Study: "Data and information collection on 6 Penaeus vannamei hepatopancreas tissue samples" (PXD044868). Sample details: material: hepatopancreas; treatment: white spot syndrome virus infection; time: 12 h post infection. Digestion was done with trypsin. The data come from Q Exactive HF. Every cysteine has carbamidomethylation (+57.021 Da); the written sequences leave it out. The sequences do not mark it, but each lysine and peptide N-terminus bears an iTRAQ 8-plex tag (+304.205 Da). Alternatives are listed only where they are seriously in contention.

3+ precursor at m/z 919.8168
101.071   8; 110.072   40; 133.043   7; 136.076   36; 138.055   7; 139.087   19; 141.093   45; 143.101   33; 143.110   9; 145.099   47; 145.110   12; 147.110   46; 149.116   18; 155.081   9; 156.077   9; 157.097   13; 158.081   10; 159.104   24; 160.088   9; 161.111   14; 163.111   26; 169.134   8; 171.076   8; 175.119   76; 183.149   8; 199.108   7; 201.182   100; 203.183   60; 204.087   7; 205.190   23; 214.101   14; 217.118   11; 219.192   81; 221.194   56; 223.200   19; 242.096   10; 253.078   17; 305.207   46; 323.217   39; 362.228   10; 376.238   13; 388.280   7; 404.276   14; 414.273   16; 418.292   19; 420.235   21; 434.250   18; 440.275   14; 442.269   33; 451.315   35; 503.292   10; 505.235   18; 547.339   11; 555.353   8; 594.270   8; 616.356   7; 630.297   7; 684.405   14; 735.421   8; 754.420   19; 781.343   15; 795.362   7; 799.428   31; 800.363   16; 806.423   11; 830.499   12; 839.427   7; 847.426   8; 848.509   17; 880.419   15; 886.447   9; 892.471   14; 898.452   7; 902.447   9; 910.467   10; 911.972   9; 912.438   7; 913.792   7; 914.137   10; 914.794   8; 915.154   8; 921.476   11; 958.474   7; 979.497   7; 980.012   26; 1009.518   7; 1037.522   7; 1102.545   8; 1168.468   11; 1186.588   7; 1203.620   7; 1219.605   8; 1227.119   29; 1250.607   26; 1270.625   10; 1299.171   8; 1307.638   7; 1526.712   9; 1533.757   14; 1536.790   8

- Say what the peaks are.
  175.119 [y1+], 505.235 [y5+], 781.343 [y7+], 880.419 [y8+], 979.497 [y9+], 1250.607 [y12+], 1526.712 [y14+], 980.012 [y15++], 1037.522 [y16++], 442.269 [b1+], 555.353 [b2+], 684.405 [b3+], 799.428 [b4+], 616.356 [b5++], 754.420 [b7++], 414.273 [a1+], 914.137 [p-NH3+++], 110.072 [H immonium]

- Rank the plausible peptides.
  HLEN(deam)KFEPSSVVFEGSADR
Conf.: very high, 99%
Not ruled out: -

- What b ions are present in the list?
  b1, b2, b3, b4, b5 and b7.

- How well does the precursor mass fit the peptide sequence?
  That is an error of +2.0 ppm, since the calculated m/z is 919.8150.